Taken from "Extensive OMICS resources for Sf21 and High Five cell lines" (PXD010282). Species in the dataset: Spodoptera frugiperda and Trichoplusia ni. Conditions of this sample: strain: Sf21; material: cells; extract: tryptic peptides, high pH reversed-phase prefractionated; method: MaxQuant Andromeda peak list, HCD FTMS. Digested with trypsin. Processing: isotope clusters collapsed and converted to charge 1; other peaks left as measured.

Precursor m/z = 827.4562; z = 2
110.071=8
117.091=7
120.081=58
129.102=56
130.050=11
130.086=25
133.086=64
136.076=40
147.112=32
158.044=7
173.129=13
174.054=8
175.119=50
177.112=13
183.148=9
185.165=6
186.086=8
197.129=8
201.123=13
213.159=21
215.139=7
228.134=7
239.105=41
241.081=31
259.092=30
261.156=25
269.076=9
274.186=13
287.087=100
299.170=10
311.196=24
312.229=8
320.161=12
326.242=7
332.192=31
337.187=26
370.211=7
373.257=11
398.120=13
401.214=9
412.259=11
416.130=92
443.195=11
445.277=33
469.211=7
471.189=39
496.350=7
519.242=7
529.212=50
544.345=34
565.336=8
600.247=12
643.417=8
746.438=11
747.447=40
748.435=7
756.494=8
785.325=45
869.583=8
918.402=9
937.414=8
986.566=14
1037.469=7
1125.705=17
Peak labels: 129.102 = y1-H2O | 130.050 = a1 | 130.086 = y1-NH3 | 147.112 = y1 | 158.044 = b1 | 185.165 = internal LV-CO | 186.086 = internal AN | 213.159 = internal LV | 259.092 = a2 | 261.156 = y2 | 269.076 = b2-H2O | 287.087 = b2 | 299.170 = internal LAN | 312.229 = internal LVV | 326.242 = internal ILV | 332.192 = y3 | 398.120 = b3-H2O | 416.130 = b3 | 445.277 = y4 | 529.212 = b4 | 544.345 = y5 | 600.247 = b5 | 643.417 = y6 | 756.494 = y7 | 785.325 = b7 | 869.583 = y8 | 1125.705 = y11
Top hit: (+27.99)-EEELANAILVVLANK [high, 90%]
Mods: formylation on the N-terminus | Chemical formula: C73H124N18O25 | Monoisotopic mass: 1652.8985 Da | Matched intensity: 52% | Bonds covered: 13 of 14 | Observed mass: 1652.898 Da